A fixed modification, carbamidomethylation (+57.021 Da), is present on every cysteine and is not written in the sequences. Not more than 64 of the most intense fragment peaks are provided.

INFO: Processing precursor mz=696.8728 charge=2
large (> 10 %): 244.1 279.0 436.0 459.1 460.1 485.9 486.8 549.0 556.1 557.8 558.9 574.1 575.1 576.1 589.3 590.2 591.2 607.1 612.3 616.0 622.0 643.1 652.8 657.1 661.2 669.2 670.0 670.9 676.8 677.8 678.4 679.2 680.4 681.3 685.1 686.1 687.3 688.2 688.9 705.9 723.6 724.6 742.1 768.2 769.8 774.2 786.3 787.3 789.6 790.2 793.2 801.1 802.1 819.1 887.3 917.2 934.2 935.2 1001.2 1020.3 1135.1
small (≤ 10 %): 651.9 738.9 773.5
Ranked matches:
#1 YDLNTVIN[Deamidated]SKPK (good)
Mods: deamidation on N8; Monoisotopic mass: 1391.7296 Da; Bond coverage: 8 of 11; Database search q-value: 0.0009; Residues the ladder does not order: Y1-D2, S9-K10, P11-K12
Fragment annotation: [(244.1, "y2"), (279.0, "b2"), (459.1, "y4"), (460.1, "y4 isotope"), (556.1, "y5-H2O"), (557.8, "y10 2+"), (574.1, "y5"), (575.1, "y5 isotope"), (590.2, "b5-NH3"), (607.1, "b5"), (669.2, "y6-H2O"), (687.3, "y6"), (786.3, "y7"), (787.3, "y7 isotope"), (801.1, "b7-H2O"), (819.1, "b7"), (887.3, "y8"), (917.2, "b8-NH3"), (934.2, "b8"), (935.2, "b8 isotope"), (1001.2, "y9")]

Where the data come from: Digestion was done with trypsin. Fragmentation method: CID. Fragment m/z values are accurate only to about 0.5.